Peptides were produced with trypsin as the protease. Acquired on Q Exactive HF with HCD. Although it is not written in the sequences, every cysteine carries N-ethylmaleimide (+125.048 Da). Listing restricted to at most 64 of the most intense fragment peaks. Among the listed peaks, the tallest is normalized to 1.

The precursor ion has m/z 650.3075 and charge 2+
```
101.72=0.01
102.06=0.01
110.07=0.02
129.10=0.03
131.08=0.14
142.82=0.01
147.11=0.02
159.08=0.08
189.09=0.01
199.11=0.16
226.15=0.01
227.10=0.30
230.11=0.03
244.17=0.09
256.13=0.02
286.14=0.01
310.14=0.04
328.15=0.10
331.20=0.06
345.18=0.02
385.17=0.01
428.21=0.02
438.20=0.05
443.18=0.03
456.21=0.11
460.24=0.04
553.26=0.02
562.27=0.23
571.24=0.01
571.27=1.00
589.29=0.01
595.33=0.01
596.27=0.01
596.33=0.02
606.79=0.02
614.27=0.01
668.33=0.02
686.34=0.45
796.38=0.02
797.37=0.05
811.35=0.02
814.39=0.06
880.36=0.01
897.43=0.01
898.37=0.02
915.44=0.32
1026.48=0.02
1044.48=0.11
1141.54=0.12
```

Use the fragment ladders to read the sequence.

Converting the precursor at m/z 650.3075 (2+) to neutral mass gives 1298.600 Da.

The y series goes from the C-terminus, and its starting value is water plus a proton (19.018):
y1 147.11: +128.09 = K
y2 244.17: +97.06 = P
y3 331.20: +87.03 = S
y4 460.24: +129.04 = E
y5 589.29: +129.05 = E
y6 686.34: +97.05 = P
y7 814.39: +128.05 = Q
y8 915.44: +101.05 = T
y9 1044.48: +129.04 = E
y10 1141.54: +97.06 = P
Difference between MH+ and the last y ion: 158.07 = a gap that fits A + S, or G + T (order open)

b-ion ladder, read starting at the N-terminus, from a single proton (1.007):
b2 159.08: +158.07 = a gap that fits A + S, or G + T (order open)
b3 256.13: +97.05 = P
b4 385.17: +129.04 = E
b6 614.27: +229.10 = a gap that fits Q + T (order open)

These singly charged ions give only part of the sequence: {158.07}PETQPEESPK.

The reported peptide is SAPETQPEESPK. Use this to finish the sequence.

158.07: SA, 158.069 by calculation
The peptide's calculated mass is 1298.599 Da.

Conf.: firm
Annotation:
  147.11 y1
  244.17 y2
  331.20 y3
  460.24 y4
  589.29 y5
  686.34 y6
  814.39 y7
  915.44 y8
  1044.48 y9
  1141.54 y10
  571.27 y10^2
  606.79 y11^2
  159.08 b2
  256.13 b3
  385.17 b4
  614.27 b6
  129.10 y1-H2O
  226.15 y2-H2O
  668.33 y6-H2O
  796.38 y7-H2O
  797.37 y7-NH3
  897.43 y8-H2O
  1026.48 y9-H2O
  562.27 y10-H2O^2
  596.27 b6-H2O
  131.08 a2
  199.11 int. PE-CO
  227.10 int. PE
  230.11 int. TQ
  310.14 int. PET-H2O
  328.15 int. PET
  443.18 int. PEES
  456.21 int. PETQ
  553.26 int. PETQP
  102.06 imm(E)